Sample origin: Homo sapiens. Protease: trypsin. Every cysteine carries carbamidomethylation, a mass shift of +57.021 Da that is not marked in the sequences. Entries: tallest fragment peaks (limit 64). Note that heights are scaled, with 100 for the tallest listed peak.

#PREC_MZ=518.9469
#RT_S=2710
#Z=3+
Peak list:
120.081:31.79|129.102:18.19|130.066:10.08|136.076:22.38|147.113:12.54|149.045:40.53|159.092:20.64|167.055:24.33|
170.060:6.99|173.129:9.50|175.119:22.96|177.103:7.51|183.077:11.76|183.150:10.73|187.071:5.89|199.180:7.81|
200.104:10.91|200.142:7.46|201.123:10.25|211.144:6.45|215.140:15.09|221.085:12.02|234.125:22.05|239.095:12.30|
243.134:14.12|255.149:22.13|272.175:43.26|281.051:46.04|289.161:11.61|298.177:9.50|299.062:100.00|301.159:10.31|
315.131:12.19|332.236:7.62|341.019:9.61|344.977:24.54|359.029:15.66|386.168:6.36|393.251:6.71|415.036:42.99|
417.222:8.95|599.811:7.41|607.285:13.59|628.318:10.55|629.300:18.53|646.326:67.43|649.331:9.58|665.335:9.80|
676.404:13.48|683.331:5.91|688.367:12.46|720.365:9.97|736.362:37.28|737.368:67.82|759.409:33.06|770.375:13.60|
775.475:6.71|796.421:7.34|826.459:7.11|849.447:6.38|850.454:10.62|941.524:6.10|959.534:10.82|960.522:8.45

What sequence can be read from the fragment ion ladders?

From precursor m/z 518.9469 and charge 3+, the neutral mass comes to 1553.819 Da.

The y ladder begins at 19.018 (water plus a proton) and is read from the C-terminus:
y1 175.119: +156.101 = R
y 289.161: +114.042 = tentatively N, or G + G
y 417.222: +128.061 = Q
y 646.326: +229.104 = possibly Q + T
y 759.409: +113.083 = L/I
y 959.534: +200.125 = possibly L/I + S, or T + V
From: last y ion; to: whole peptide (MH+); difference: 595.29 = a gap, not read here

From a start of one proton (1.007), the b ions read from the N-terminal end:
b2 200.104: +199.097 = possibly A + Q
b3 315.131: +115.027 = D
b4 386.168: +71.037 = A
b 683.331: +297.163 = a gap, not read here
b 796.421: +113.090 = L/I

Joining the ladders at b 386.168 and y 959.534: 210.13 = possibly L/I + P
Joining the ladders at b 683.331 and y 959.534: 87.03 = S

Result: [199.097 Da]DA[210.13 Da]SLL[229.104 Da]Q[114.042 Da]R, incomplete where a mass is shown. I and L are not distinguished.

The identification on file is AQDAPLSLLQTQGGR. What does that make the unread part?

199.097 Da is AQ, whose residues add up to 199.096.
210.13 Da is PL, whose residues add up to 210.137.
229.104 Da is QT, whose residues add up to 229.106.
114.042 Da is GG, whose residues add up to 114.043.
Calculated mass 1553.816 Da; observed 1553.819 Da.

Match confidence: confident
Labelled peaks:
y1: 175.119
y3: 289.161
y4: 417.222
y6: 646.326
y7: 759.409
y9: 959.534
b2: 200.104
b3: 315.131
b4: 386.168
b7: 683.331
b8: 796.421
y6-H2O: 628.318
y6-NH3: 629.300
y9-H2O: 941.524
b2-NH3: 183.077
b7-H2O: 665.335
int. PLS: 298.177